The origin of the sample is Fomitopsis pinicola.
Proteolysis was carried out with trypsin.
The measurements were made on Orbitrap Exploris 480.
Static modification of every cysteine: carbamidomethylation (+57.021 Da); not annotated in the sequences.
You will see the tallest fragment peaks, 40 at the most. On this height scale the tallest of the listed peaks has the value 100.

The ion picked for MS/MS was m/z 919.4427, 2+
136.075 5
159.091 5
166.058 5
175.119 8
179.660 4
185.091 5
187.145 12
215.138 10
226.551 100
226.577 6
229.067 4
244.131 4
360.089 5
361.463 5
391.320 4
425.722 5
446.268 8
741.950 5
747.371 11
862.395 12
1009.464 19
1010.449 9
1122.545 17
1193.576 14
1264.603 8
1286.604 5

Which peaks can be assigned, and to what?
175.119 y1 +R, 446.268 y4 +ISA, 747.371 y7 +GED, 862.395 y8 +D, 1009.464 y9 +F, 1122.545 y10 +L, 1193.576 y11 +A, 1264.603 y12 +A, 215.138 b2 +TL, 187.145 a2, 244.131 internal TAA

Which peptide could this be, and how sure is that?
TLEETAALFDGEDISAR 95%